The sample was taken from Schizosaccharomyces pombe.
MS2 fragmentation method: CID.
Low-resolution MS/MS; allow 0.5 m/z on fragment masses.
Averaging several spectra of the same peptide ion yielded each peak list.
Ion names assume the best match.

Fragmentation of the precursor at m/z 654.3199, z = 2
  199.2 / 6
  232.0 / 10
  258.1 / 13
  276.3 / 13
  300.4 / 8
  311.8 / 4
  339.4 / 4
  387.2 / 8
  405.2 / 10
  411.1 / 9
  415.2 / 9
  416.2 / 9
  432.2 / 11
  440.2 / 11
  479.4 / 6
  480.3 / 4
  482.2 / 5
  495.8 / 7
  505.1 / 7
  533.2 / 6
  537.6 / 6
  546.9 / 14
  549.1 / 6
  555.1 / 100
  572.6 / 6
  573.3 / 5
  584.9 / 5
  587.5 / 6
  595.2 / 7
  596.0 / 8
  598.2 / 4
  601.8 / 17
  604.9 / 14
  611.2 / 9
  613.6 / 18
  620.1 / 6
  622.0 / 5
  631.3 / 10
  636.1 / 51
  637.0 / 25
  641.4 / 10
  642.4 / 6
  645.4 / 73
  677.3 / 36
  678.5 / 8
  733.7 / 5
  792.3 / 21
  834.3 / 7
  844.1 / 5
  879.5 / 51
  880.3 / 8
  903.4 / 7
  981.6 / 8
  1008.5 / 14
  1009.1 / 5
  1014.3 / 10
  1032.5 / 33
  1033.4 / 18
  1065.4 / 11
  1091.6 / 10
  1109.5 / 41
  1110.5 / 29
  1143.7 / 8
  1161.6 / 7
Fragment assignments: y_2 +EK (276.3), y_3 +E (405.2), y_4 +K (533.2), y_6 +SG (677.3), y_6++ (339.4), y_7 +D (792.3), y_8 +S (879.5), y_8++ (440.2), y_9 +E (1008.5), y_10 +T (1109.5), y_10++ (555.1), y_11++ +V (604.9), b_2 +VV (199.2), b_6 (631.3), b_9 +SGK (903.4), b_10 +E (1032.5), b_11 +E (1161.6), y_2-H2O (258.1), y_3-H2O (387.2), y_5-NH3 (573.3), b_4-H2O (411.1), precursor-H2O++ (645.4), b_10 13C (1033.4), y_10 13C (1110.5)
Peptide call: VVTESDSGKEEK
Est. probability: 0.99
Mods: none
Theoretical neutral mass: 1306.6252 Da
Cleavages seen: 10 of 11
Protein: Putative holocytochrome-c1 synthase (SPAC24C9.02c, O13962)
Species: Schizosaccharomyces pombe